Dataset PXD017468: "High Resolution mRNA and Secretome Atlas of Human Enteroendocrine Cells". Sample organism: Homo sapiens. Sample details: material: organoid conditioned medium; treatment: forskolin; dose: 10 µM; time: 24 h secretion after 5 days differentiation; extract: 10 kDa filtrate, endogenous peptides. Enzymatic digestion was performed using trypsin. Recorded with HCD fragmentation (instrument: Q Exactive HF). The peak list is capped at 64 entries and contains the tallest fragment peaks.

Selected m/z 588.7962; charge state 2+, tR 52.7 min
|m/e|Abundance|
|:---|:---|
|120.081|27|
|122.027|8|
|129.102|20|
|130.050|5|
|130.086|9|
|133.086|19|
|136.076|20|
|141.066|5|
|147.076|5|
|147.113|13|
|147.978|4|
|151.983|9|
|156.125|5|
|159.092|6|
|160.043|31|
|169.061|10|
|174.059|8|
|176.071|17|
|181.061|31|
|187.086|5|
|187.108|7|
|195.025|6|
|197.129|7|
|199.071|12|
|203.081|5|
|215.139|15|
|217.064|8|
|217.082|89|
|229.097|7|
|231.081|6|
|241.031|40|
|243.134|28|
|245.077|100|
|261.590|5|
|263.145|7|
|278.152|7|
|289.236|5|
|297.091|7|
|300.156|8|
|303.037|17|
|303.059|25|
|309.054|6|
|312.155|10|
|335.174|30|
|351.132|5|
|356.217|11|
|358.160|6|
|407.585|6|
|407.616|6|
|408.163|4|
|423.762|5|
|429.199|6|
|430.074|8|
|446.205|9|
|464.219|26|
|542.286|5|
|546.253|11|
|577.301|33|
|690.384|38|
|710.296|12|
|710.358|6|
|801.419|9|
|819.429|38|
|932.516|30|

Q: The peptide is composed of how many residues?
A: The peptide has 10 residues.

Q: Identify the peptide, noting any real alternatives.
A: {"DELEIIEGMK": 0.99}

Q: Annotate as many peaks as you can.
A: y1-H2O at 129.102, y1-NH3 at 130.086, y1 at 147.113, int. EL-CO at 215.139, a2 at 217.082, int. EL at 243.134, b2 at 245.077, y2 at 278.152, int. IEG at 300.156, y3 at 335.174, int. LEI at 356.217, b3 at 358.160, y4-H2O at 446.205, y4 at 464.219, y5 at 577.301, y6 at 690.384, y7-H2O at 801.419, y7 at 819.429, y8 at 932.516

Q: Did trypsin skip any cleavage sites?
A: The peptide contains none.

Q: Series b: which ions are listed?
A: b2 and b3.

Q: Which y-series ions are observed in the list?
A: y1, y2, y3, y4, y5, y6, y7 and y8.

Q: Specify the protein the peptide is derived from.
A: 60 kDa heat shock protein, mitochondrial (HSPD1, P10809), residues 209 to 218.